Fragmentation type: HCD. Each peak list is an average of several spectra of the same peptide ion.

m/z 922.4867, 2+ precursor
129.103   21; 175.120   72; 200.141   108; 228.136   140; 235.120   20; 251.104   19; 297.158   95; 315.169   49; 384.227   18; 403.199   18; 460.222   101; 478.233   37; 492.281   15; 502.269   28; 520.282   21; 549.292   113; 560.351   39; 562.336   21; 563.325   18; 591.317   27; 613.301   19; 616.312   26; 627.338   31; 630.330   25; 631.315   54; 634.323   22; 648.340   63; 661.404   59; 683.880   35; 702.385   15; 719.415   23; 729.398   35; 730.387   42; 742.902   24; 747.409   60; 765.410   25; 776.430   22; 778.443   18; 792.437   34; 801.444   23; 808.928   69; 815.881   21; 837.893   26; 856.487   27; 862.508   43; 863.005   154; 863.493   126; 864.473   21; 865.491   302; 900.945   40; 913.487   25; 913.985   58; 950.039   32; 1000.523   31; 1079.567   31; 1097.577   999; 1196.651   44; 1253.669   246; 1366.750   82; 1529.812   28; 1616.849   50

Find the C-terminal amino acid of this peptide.
R, that is, arginine.

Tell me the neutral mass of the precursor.
It is 1842.959 Da, since (m/z − 1.00728) × 2 gives that value.

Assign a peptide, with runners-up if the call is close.
NISYLGVPHSDVTTGKR, probability 99%

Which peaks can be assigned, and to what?
y(1) = 175.120, y(5) = 562.336, y(6) = 661.404, y(7) = 776.430, y(9) = 1000.523, y(10) = 1097.577, y(10)++ = 549.292, y(11) = 1196.651, y(12) = 1253.669, y(12)++ = 627.338, y(13) = 1366.750, y(13)++ = 683.880, y(14) = 1529.812, y(14)++ = 765.410, y(15) = 1616.849, y(15)++ = 808.928, b(2) = 228.136, b(3) = 315.169, b(4) = 478.233, b(5) = 591.317, b(6) = 648.340, b(7) = 747.409, y(10)-H2O = 1079.567, b(3)-H2O = 297.158, b(4)-H2O = 460.222, b(6)-H2O = 630.330, b(6)-NH3 = 631.315, b(7)-H2O = 729.398, b(7)-NH3 = 730.387, a(2) = 200.141, a(5) = 563.325, a(7) = 719.415, precursor-H2O++ = 913.487, precursor-NH3++ = 913.985, PH internal = 235.120, SY internal = 251.104

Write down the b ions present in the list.
b2, b3, b4, b5, b6 and b7.

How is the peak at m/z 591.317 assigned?
The ion at m/z 591.317 is b(5), corresponding to the first 5 residues (NISYL), charge 1+.

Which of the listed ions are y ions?
y1, y5, y6, y7, y9, y10, y11, y12, y13, y14 and y15.

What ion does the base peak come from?
The ion observed at m/z 1097.577 is y(10). It represents the last 10 residues (PHSDVTTGKR), charge 1+.